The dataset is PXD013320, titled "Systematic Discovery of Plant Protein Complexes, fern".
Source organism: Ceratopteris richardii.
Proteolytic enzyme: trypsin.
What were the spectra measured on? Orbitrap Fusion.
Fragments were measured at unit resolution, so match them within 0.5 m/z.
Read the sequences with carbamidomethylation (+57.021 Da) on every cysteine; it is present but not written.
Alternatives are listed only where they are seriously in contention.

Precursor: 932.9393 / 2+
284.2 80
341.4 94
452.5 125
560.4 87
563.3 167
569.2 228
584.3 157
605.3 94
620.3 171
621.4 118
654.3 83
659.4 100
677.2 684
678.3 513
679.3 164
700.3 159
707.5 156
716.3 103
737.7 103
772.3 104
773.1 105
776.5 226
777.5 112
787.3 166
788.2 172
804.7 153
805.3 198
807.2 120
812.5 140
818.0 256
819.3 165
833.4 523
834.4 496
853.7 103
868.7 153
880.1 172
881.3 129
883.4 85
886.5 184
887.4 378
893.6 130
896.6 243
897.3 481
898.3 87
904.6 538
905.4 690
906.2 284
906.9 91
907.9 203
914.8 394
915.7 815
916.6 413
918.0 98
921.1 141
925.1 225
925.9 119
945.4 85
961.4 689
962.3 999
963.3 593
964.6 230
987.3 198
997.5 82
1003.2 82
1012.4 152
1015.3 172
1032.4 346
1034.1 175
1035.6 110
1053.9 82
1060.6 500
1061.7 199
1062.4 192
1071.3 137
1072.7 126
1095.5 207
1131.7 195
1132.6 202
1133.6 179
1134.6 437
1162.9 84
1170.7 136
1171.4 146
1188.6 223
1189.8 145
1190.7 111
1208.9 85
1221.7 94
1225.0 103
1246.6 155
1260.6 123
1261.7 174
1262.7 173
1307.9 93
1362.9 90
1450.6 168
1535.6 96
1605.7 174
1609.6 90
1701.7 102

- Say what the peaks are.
  563.3 is y6 | 620.3 is y7 +G | 677.2 is y8 +G | 776.5 is y9 +V | 833.4 is y10 +G | 1060.6 is y13 +VGA | 1131.7 is y14 +A | 1260.6 is y15 +E | 818.0 is y19^2 | 605.3 is b6 | 805.3 is b8 +EA | 1032.4 is b11 +VGA | 1188.6 is b13 +GV | 659.4 is y8-H2O | 716.3 is b7-H2O | 787.3 is b8-H2O | 1170.7 is b13-H2O | 1701.7 is b20-NH3 | 886.5 is b9-H2O or y11-H2O | 904.6 is y11 or b9 | 961.4 is y12 or b10 | 777.5 is y9 13C | 1061.7 is y13 13C

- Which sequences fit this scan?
  MVGESTEAVGAGVGGGSSNAK, near certain

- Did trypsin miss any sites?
  No, none.

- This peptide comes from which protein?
  Uncharacterized protein (KP509_02G041000, A0A8T2VC86), residues 231 to 251; it is shared, with other genes numbering 2.

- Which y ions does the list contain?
  y6, y7, y8, y9, y10, y13, y14, y15 and y19.

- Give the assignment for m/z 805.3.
  The peak at m/z 805.3 belongs to b8, i.e. the first 8 residues (MVGESTEA), charge 1+.